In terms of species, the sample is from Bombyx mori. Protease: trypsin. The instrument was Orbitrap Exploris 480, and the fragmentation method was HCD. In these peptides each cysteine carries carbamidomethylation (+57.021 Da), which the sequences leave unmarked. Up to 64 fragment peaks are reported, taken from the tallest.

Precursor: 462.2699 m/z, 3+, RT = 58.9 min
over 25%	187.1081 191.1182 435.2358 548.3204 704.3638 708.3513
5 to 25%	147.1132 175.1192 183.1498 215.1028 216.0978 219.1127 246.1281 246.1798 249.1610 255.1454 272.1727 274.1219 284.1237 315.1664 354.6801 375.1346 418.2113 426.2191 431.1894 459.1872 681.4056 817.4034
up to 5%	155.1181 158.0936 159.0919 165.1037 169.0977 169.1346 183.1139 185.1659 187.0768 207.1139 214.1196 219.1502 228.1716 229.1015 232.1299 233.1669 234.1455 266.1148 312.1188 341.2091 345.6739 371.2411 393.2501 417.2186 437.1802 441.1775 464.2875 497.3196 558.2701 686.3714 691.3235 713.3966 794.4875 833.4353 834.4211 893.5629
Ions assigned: y1 +R = 175.1192, y2 +P = 272.1727, y4 +PK = 497.3196, y4++ = 249.1610, y6 +PS = 681.4056, y6++ = 341.2091, y7 +I = 794.4875, y8 +V = 893.5629, y1-NH3 = 158.0936, y2-NH3 = 255.1454, b10-H2O++ = 548.3204, internal SQV = 315.1664
Suggested sequence: YLSQVIPSPKPR
Assignment confidence: confident, 98%
Modifications: none; Calculated monoisotopic mass: 1383.7874 Da; Precursor mass error: +0.3 ppm; Share of listed intensity explained: 22%; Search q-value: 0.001; Protein: Fatty acid synthase (O01678); Residues: 725-736; Neutral mass: 1383.788 Da; Order taken from the database: Y1-Q4, P7-S8, P9-K10